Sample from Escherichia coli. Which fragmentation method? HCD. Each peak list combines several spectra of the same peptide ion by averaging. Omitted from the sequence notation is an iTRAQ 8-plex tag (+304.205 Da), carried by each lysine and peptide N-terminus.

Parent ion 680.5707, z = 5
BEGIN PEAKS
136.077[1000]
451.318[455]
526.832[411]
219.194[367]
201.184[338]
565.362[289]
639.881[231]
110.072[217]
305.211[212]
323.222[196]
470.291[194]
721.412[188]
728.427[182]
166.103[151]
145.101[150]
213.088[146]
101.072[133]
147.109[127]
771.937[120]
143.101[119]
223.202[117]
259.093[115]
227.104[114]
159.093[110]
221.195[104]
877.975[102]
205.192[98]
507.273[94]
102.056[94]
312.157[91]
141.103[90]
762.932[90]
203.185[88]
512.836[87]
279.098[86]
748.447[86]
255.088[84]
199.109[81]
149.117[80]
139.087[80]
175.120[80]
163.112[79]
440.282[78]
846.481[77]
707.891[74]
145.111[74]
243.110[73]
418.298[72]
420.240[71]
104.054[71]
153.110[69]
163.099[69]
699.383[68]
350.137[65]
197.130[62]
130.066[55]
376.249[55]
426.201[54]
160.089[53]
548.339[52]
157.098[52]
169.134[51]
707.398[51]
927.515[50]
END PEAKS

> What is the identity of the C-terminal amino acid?
It is lysine (K).

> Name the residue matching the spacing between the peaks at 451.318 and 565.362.
The residue mass of asparagine (N) is 114.043, which matches the gap of 114.044.

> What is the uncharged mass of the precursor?
3397.817 Da, which is the difference m/z − 1.00728 multiplied by 5.

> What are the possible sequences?
1) SDKLPEYTPDVNQLYDALYNK (confident)

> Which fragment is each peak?
- immonium Q, 101.072
- immonium E, 102.056
- immonium Y, 136.077
- internal TP, 199.109
- internal PD, 213.088
- internal PE, 227.104
- internal NQ, 243.110
- internal YD, 279.098
- whole tag, 305.211
- internal PDV, 312.157
- internal YDA, 350.137
- internal PDVN, 426.201
- y1, 451.318
- b3^2, 470.291
- b2, 507.273
- b4^2, 526.832
- y2-NH3, 548.339
- y2, 565.362
- b6^2, 639.881
- b7^2, 721.412
- y3, 728.427
- b8-H2O^2, 762.932
- b8^2, 771.937
- b10^2, 877.975
- b11^2, 927.515

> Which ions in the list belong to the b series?
b2, b3, b4, b6, b7, b8, b10 and b11.

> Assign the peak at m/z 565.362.
At m/z 565.362: y2, corresponding to the last 2 residues (NK), charge 1+.